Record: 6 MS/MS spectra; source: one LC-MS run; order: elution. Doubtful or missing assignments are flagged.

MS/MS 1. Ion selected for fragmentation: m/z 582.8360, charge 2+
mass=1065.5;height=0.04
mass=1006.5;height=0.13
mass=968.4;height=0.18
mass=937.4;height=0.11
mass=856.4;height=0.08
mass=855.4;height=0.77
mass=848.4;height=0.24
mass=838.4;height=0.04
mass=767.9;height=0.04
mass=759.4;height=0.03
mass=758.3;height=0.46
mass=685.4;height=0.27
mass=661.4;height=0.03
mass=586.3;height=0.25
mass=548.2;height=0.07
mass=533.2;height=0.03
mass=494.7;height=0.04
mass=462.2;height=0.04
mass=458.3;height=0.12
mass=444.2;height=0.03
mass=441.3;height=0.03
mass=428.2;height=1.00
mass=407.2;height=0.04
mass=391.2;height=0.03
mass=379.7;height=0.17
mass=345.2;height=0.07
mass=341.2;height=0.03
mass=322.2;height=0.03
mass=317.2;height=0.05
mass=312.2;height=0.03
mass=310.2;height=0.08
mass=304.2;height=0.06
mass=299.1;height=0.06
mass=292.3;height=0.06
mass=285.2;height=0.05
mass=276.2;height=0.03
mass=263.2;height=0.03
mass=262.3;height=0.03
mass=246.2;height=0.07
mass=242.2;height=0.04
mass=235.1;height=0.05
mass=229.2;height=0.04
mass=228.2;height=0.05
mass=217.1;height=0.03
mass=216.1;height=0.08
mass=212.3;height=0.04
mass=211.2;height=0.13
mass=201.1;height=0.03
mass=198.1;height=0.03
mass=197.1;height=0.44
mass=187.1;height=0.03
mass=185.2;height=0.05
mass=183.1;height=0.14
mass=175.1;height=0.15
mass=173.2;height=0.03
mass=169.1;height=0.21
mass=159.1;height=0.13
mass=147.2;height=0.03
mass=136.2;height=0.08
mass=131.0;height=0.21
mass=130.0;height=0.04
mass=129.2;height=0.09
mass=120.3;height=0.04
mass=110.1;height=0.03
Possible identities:
  VPLPPLTE[Methyl]ER, probability 80%
  VPLPPLTEE[Methyl]R, probability 5%
Localization is not certain.
Observed mass: 1163.657 Da
Explained peaks under the best match:
175.1: y1
304.2: y2
548.2: y4
661.4: y5
758.3: y6
379.7: y6^2+
855.4: y7
428.2: y7^2+
968.4: y8
1065.5: y9
533.2: y9^2+
197.1: b2
310.2: b3
407.2: b4
838.4: y7-17
292.3: b3-18
169.1: a2
759.4: y6 isotope
856.4: y7 isotope

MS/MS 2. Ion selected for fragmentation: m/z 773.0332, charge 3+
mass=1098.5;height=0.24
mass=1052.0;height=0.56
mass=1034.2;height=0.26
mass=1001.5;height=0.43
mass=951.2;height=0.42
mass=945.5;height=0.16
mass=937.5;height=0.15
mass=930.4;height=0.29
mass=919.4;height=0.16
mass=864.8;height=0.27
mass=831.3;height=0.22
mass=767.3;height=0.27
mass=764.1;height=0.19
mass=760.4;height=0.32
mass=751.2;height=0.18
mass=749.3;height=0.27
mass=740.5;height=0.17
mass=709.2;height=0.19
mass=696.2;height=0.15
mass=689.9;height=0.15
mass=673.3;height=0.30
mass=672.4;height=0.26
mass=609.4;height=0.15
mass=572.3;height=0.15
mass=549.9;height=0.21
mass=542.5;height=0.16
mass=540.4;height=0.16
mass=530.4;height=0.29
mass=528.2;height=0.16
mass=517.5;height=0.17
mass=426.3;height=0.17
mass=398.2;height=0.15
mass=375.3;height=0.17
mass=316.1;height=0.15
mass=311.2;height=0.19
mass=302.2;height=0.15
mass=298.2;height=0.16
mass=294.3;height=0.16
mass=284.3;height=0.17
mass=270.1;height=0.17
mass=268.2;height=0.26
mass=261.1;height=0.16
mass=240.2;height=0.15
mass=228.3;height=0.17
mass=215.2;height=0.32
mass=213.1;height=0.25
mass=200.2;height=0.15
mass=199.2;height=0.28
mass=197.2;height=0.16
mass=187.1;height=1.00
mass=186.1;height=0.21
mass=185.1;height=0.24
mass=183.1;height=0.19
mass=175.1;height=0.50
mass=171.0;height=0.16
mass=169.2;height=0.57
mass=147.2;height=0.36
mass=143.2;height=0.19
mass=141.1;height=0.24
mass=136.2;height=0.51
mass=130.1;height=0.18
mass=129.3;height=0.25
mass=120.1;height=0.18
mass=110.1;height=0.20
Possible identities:
  DPEGGSHSGLPYQGTVVPYNGGK at M+1, probability 15%
  DPEGGSHSGLPYQGTVVPYN[Deamidated]GGK, probability 10%
  DPEGGSHSGLPYQ[Deamidated]GTVVPYNGGK, probability 5%
Either deamidation, or the instrument picked a heavier isotope.
Observed mass: 2316.078 Da (M+1 peak)
Explained peaks under the best match:
147.2: y1
261.1: y3
375.3: y4
213.1: b2
767.3: b8
937.5: b10
187.1: y2-17
749.3: b8-18
919.4: b10-18
185.1: a2
110.1: imm. H
136.2: imm. Y

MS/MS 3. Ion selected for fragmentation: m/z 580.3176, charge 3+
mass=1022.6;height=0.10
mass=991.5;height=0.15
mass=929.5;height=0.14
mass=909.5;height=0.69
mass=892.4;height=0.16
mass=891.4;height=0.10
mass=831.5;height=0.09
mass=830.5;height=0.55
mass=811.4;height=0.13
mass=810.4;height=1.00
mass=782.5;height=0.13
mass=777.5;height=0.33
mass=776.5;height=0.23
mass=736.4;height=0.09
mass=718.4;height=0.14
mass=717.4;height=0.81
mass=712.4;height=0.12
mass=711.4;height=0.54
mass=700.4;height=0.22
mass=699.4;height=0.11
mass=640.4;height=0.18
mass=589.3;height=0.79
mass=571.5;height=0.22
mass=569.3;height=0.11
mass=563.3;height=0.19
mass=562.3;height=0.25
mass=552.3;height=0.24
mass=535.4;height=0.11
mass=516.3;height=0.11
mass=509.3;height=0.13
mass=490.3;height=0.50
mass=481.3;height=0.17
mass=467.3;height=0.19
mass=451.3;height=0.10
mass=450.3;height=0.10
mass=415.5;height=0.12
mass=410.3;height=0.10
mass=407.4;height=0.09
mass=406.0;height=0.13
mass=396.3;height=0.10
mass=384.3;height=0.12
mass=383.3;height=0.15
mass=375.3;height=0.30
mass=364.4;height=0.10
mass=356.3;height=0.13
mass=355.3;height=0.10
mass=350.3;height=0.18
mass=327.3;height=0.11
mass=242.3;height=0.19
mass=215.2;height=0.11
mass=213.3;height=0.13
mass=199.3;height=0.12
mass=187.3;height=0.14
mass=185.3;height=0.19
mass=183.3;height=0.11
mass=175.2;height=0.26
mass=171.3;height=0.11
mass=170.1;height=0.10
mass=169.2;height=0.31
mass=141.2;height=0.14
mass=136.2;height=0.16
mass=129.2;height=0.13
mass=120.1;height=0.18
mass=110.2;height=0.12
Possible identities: no peptide assigned
Observed mass: 1737.931 Da

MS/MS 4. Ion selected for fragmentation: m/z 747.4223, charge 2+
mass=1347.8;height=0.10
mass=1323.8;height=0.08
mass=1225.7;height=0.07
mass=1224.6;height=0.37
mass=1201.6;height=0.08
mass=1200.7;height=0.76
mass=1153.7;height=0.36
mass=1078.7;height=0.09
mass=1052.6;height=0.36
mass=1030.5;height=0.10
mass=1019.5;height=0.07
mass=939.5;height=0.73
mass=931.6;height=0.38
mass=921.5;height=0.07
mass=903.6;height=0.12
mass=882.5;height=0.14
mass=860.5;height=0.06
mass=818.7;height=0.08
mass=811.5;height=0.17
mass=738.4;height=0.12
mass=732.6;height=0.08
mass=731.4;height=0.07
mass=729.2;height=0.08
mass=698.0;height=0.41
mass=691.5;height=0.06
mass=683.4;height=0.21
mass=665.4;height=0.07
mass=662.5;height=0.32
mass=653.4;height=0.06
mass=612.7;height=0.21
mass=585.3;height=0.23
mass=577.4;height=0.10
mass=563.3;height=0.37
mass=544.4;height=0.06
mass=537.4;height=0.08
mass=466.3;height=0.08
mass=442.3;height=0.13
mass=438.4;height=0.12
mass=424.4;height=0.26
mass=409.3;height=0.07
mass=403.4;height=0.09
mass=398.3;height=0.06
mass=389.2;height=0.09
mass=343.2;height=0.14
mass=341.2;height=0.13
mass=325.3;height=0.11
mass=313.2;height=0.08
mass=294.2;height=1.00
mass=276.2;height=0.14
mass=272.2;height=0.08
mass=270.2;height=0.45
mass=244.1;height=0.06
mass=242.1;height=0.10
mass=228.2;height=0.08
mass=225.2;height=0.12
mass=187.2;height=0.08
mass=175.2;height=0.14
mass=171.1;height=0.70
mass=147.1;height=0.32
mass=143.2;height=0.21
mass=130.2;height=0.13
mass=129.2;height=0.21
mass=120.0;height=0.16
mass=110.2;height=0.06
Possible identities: no reliable match
Observed mass: 1492.830 Da

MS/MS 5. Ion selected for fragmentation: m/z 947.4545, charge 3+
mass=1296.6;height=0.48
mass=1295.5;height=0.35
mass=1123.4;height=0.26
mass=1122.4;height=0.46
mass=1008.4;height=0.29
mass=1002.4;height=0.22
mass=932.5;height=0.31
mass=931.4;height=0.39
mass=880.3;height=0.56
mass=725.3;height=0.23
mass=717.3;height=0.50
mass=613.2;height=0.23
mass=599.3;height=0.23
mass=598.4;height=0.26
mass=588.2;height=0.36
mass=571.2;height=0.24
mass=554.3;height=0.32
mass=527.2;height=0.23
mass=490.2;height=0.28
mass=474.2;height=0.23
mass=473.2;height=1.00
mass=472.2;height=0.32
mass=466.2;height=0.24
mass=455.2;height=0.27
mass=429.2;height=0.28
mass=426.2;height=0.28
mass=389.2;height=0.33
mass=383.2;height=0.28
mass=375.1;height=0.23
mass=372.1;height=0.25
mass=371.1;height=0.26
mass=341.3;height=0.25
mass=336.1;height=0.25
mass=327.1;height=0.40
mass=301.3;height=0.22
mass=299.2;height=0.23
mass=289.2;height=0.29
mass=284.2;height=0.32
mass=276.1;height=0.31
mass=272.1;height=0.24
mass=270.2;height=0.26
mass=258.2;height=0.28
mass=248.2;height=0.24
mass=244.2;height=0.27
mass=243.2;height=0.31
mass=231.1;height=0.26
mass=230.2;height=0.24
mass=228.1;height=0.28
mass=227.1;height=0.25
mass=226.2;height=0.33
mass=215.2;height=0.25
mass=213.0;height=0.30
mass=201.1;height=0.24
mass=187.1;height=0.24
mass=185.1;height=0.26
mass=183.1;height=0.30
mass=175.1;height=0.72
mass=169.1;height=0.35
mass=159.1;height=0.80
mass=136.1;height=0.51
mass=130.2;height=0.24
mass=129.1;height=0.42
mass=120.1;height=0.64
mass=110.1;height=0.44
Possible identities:
  QFITPDNVQNGVAFWNQYEDALNR at M+1, probability 95%
Mods: none
Observed mass: 2839.342 Da (M+1 peak)
Explained peaks:
175.1: y1
289.2: y2
473.2: y4
588.2: y5
717.3: y6
880.3: y7
1008.4: y8
1122.4: y9
276.1: b2
389.2: b3
490.2: b4
272.1: y2-17
455.2: y4-18
571.2: y5-17
258.2: b2-18
371.1: b3-18
472.2: b4-18
120.1: imm. F
136.1: imm. Y
159.1: imm. W
474.2: y4 isotope
1123.4: y9 isotope

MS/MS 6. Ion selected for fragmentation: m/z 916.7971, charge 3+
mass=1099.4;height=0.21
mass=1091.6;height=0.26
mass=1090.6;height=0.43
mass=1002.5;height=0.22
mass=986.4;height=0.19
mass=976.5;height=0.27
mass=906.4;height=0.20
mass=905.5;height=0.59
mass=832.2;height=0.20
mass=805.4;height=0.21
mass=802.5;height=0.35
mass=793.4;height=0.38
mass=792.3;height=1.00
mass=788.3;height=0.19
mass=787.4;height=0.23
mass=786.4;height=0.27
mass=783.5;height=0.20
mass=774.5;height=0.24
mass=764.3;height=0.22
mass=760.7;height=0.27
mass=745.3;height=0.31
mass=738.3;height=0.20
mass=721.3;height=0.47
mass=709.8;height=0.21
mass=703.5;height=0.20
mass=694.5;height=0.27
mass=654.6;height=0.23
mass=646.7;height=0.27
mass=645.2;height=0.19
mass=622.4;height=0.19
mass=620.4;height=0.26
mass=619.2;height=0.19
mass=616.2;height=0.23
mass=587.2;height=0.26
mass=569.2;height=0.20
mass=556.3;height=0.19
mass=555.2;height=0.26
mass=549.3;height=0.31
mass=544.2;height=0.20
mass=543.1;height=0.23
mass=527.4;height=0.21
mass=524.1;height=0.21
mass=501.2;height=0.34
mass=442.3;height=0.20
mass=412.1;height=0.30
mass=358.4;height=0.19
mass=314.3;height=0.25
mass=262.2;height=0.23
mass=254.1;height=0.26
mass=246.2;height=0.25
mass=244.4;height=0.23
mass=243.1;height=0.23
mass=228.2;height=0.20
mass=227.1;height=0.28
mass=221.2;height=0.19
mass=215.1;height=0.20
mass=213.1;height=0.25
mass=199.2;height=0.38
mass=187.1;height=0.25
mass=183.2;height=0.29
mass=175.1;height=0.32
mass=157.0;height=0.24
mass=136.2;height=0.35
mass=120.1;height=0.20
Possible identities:
  ILDDGFMHAVFNPSLNALATAMATAR at M+1, probability 98%
Mods: none
Observed mass: 2747.369 Da (M+1 peak)
Explained peaks:
175.1: y1
246.2: y2
549.3: y5
620.4: y6
721.3: y7
905.5: y9
976.5: y10
1090.6: y11
694.5: y14^2+
745.3: y21^3+
227.1: b2
501.2: b9^2+
157.0: y1-18
199.2: a2
314.3: a3
792.3: b7 or y8
120.1: imm. F
906.4: y9 isotope
1091.6: y11 isotope

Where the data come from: The sample was obtained from Salmonella phage SPN3US. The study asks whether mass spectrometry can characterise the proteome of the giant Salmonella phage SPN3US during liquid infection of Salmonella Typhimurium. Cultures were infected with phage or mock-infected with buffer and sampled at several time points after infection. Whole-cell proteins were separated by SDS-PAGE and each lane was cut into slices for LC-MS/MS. Conditions of this sample: material: cells; medium: M9CA medium with glucose. The digest was prepared with trypsin. Acquired on Orbitrap Fusion Lumos. MS2 resolution: low (0.5 m/z tolerance).